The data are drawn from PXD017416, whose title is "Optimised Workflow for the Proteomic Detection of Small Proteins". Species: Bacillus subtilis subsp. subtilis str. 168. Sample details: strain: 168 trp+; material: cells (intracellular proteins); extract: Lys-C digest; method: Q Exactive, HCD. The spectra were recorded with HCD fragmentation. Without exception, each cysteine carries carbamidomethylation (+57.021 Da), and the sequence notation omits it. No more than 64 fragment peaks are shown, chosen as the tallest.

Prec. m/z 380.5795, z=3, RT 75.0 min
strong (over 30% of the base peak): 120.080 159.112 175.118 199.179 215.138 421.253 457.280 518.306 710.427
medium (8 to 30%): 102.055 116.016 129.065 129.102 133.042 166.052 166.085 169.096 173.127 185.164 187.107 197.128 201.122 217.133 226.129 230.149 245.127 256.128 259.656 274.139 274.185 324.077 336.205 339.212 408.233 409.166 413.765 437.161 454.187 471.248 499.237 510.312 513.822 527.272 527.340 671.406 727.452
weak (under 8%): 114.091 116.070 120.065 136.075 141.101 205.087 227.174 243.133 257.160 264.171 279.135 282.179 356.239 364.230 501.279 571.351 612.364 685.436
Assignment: LISVSLPRVR
How sure: 99%
Modifications: none
Calculated monoisotopic mass: 1138.7186 Da
Explained intensity: 31%
From protein: Large ribosomal subunit protein uL5 (rplE, P12877)
Position in protein: 103-112
Measured neutral mass: 1138.717 Da
Marked peaks:
175.118	y1
199.179	a2
227.174	b2
256.128	SVS-18 internal
257.160	y2-17
264.171	y4^2
274.139	SVS internal
274.185	y2
364.230	y6^2
413.765	y7^2
457.280	y8^2
510.312	y4-17
513.822	y9^2
527.340	y4
710.427	y6-17
727.452	y6